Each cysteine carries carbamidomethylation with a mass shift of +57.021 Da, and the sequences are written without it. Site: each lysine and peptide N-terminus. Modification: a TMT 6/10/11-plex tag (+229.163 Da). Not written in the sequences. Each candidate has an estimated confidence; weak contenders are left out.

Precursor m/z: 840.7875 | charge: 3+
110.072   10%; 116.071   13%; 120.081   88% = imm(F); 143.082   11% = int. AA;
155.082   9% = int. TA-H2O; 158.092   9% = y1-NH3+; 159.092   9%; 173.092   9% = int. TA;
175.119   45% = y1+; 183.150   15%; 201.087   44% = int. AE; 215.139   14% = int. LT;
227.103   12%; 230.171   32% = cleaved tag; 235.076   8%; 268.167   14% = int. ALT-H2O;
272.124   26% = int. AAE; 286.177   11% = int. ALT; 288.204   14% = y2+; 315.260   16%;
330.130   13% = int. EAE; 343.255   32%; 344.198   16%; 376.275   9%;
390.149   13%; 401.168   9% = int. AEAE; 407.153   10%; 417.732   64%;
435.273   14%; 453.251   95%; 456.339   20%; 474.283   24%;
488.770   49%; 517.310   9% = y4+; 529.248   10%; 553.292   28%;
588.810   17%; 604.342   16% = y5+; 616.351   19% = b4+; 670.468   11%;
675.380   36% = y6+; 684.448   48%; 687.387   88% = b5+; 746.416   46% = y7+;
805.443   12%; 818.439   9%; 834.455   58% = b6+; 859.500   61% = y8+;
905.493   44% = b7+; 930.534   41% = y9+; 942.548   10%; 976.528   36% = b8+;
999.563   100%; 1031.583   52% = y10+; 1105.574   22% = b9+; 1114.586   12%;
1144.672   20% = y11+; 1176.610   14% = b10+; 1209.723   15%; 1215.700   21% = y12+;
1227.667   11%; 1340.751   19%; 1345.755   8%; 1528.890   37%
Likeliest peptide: DSLAAFAAEAEALTAIAASQTIR, 99%
PTMs: only the fixed ones
Elemental formula: C107[13C]4H183N28[15N]O37
Theoretical neutral mass: 2519.3434 Da
Precursor error: -1.1 ppm
Cleavages seen: 18 of 22
Protein: Fructosamine kinase family protein (Synpcc7942_1985, Q31LQ4)
Measured neutral mass: 2519.341 Da
Order taken from the database: D1-A4, Q20-T21

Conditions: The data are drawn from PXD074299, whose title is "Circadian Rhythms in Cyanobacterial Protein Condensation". In terms of species, the sample is from Synechococcus elongatus PCC 7942 = FACHB-805. Sample details: strain: PCC 7942; time: dawn; extract: soluble supernatant fraction. The digestion used trypsin. Instrument used: Orbitrap Fusion Lumos. Fragmentation used: HCD.